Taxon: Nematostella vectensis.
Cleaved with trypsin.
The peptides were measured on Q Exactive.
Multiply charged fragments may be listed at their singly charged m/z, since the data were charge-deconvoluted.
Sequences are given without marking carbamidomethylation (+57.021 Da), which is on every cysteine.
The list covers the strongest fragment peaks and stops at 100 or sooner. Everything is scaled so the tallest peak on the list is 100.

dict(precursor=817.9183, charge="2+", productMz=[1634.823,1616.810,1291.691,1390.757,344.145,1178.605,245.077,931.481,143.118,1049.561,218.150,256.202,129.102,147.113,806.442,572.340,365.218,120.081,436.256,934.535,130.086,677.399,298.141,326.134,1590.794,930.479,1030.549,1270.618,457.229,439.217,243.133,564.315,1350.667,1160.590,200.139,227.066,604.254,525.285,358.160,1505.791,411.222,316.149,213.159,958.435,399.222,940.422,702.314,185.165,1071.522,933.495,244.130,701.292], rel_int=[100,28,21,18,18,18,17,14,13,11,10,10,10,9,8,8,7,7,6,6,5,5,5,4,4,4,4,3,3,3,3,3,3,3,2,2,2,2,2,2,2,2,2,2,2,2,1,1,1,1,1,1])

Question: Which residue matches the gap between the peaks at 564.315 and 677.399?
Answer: Here the gap is 113.084, a match for leucine or isoleucine (L/I) with its residue mass of 113.084.

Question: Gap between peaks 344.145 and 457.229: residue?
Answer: The spacing comes out at 113.084. That corresponds to leucine or isoleucine (L/I), residue mass 113.084.

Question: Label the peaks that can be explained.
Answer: 120.081: imm F; 129.102: y1-H2O; 130.086: y1-NH3; 147.113: y1; 185.165: int. VL-CO; 200.139: y2-H2O; 213.159: int. VL; 218.150: y2; 227.066: b2-H2O; 243.133: int. LE; 244.130: int. DK; 245.077: b2; 316.149: a3; 326.134: b3-H2O; 344.145: b3; 358.160: int. LED; 365.218: y3; 436.256: y4; 439.217: b4-H2O; 457.229: b4; 525.285: y9 2+; 564.315: y5; 677.399: y6; 701.292: b6; 806.442: y7; 934.535: y8; 940.422: b8-H2O; 958.435: b8; 1049.561: y9; 1071.522: b9; 1160.590: y10-H2O; 1178.605: y10; 1270.618: b11; 1291.691: y11; 1390.757: y12; 1505.791: y13; 1634.823: parent

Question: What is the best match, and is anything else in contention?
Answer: EDVLEDKELQAFAK (99%)

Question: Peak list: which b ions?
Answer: b2, b3, b4, b6, b8, b9 and b11.

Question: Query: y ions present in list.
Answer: y1, y2, y3, y4, y5, y6, y7, y8, y9, y10, y11, y12 and y13.

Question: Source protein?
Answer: Lipoxygenase domain-containing protein (NEMVEDRAFT_v1g202723, A7RVF3), residues 134 to 147; the same sequence is also encoded elsewhere (other genes: 2).